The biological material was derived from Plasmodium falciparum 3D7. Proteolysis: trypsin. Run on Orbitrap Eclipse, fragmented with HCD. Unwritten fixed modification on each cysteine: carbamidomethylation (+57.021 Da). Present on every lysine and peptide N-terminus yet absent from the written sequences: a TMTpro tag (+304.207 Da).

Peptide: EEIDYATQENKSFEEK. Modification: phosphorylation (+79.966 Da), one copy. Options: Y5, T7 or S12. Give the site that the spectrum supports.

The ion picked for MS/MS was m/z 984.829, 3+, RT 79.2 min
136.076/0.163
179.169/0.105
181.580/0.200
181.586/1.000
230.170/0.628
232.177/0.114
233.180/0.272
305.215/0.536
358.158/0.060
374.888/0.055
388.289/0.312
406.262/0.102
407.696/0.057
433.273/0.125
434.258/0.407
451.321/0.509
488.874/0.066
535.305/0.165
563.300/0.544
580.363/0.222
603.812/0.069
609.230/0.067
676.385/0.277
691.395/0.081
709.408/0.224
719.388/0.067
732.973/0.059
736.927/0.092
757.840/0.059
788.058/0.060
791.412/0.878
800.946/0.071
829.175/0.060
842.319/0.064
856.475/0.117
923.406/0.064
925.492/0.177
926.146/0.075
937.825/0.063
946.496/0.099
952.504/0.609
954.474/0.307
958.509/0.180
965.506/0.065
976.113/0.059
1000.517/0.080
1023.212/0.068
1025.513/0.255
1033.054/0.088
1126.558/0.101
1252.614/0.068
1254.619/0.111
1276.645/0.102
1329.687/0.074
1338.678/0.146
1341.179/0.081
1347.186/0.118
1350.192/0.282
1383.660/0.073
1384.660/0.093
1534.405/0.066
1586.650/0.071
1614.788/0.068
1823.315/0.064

The modification sits at S12, so the peptide is EEIDYATQENKS(ph)FEEK. The site that agrees with b7 at 1126.558, b8 at 1254.619 and b9 at 1383.660 is S12 and not T7. The observation of b5 at 954.474, b6 at 1025.513 and b8 at 1254.619 is consistent with S12 and inconsistent with Y5.

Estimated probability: 99%
Labelled peaks: 791.412 b4 | 563.300 b2 | 305.215 whole tag | 451.321 y1 | 434.258 b1 | 954.474 b5 | 676.385 b3 | 1025.513 b6 | 709.408 y3 | 580.363 y2 | 925.492 y5-H3PO4 | 535.305 a2 | 136.076 immonium Y | 856.475 y4 | 1254.619 b8 | 406.262 a1 | 1126.558 b7 | 1384.660 b9 M+1 | 691.395 y3-H2O | 1383.660 b9 | 800.946 y8-H3PO4(2+) | 719.388 y6-H2O(2+) | 965.506 b11(2+) | 358.158 internal EID